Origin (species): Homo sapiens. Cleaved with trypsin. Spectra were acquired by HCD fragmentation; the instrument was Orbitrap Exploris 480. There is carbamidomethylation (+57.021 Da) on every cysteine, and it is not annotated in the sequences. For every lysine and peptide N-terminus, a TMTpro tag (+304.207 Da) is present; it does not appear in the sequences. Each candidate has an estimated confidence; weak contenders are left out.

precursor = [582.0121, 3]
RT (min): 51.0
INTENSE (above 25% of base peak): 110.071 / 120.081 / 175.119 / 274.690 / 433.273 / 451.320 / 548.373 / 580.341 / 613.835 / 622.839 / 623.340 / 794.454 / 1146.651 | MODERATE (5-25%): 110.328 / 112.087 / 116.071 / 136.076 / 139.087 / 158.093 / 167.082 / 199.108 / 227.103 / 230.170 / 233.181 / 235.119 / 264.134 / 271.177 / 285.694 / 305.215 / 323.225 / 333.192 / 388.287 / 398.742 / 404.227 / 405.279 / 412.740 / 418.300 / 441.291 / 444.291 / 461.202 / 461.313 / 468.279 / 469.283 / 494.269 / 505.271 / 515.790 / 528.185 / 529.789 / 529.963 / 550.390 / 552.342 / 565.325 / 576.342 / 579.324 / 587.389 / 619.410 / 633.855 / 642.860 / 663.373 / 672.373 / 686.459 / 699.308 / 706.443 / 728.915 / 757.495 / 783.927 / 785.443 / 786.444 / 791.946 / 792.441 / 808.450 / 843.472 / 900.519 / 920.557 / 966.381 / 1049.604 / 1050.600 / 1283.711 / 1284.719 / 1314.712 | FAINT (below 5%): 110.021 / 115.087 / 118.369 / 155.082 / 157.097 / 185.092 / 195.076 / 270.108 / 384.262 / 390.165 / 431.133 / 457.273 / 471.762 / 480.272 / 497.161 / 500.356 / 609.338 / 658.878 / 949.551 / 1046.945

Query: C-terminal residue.
Arginine, symbol R.

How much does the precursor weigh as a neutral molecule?
1743.014 Da, calculated as (m/z − 1.00728) × 3.

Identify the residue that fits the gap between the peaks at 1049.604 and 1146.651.
The peaks are 97.047 apart, matching proline (P) with residue mass 97.053.

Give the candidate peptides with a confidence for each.
RHPEYAVSVLLR
Chance of being right: 0.99

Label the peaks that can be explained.
175.119 -> y1+ +R; 500.356 -> y4+ +VLL; 587.389 -> y5+ +S; 686.459 -> y6+ +V; 757.495 -> y7+ +A; 920.557 -> y8+ +Y; 1049.604 -> y9+ +E; 1146.651 -> y10+ +P; 1283.711 -> y11+ +H; 461.313 -> b1+ +R; 412.740 -> b4++ +HPE; 494.269 -> b5++ +Y; 529.789 -> b6++ +A; 579.324 -> b7++ +V; 622.839 -> b8++ +S; 672.373 -> b9++ +V; 728.915 -> b10++ +L; 158.093 -> y1-NH3+; 271.177 -> y2-NH3+; 384.262 -> y3-NH3+; 404.227 -> b4-NH3++; 613.835 -> b8-H2O++; 663.373 -> b9-H2O++; 576.342 -> parent-NH3+++; 390.165 -> PEY internal; 461.202 -> PEYA internal; 110.071 -> imm H; 112.087 -> imm R-NH3; 136.076 -> imm Y; 305.215 -> cleaved tag; 623.340 -> b8++ isotope; 1050.600 -> y9+ isotope; 1284.719 -> y11+ isotope

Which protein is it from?
Albumin (ALB, P02769, Bos taurus), residues 360 to 371.

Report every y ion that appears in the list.
y1, y4, y5, y6, y7, y8, y9, y10 and y11.

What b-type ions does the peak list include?
b1, b4, b5, b6, b7, b8, b9 and b10.

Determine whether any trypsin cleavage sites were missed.
It contains 1, located after R1.